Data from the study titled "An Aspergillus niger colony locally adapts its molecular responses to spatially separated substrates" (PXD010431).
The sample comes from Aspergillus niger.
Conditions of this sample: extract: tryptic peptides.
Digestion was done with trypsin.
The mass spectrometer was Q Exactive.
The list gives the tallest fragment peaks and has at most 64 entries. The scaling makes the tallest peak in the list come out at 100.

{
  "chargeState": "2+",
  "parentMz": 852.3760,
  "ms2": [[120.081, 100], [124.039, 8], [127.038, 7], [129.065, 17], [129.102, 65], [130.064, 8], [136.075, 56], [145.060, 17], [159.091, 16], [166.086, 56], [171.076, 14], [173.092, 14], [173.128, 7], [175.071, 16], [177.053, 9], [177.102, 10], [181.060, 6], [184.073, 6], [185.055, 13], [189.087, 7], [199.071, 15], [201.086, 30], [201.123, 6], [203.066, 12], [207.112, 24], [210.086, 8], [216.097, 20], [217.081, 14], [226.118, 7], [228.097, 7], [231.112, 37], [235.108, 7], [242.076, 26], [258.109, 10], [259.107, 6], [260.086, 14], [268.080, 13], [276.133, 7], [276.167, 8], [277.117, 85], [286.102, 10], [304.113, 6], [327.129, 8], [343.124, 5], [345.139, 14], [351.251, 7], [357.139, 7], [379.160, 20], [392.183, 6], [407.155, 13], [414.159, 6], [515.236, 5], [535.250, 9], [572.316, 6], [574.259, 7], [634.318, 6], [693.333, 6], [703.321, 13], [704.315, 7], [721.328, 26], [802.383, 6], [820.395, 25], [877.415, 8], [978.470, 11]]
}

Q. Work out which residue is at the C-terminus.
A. Phenylalanine, written F.

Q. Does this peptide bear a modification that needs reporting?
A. No reportable modification.

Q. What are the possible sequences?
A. DSGFKWVGTSESGAEF, 0.99

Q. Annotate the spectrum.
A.
- y1 +F, 166.086
- b2 +DS, 203.066
- b3 +G, 260.086
- b4 +F, 407.155
- b5 +K, 535.250
- b6 +W, 721.328
- b7 +V, 820.395
- b8 +G, 877.415
- b9 +T, 978.470
- y2-H2O, 277.117
- b2-H2O, 185.055
- b3-H2O, 242.076
- b6-H2O, 703.321
- b7-H2O, 802.383
- a2, 175.071
- a4, 379.160
- a6, 693.333
- internal GA, 129.065
- internal SG, 145.060
- internal TS-H2O, 171.076
- internal AE-CO, 173.092
- internal TS, 189.087
- internal SE-H2O, 199.071
- internal AE, 201.086
- internal SGA, 216.097
- internal SE, 217.081
- internal GAE, 258.109
- internal FK, 276.167
- internal SES-H2O, 286.102
- internal SES, 304.113
- internal ESGA, 345.139
- imm(F), 120.081
- imm(W), 159.091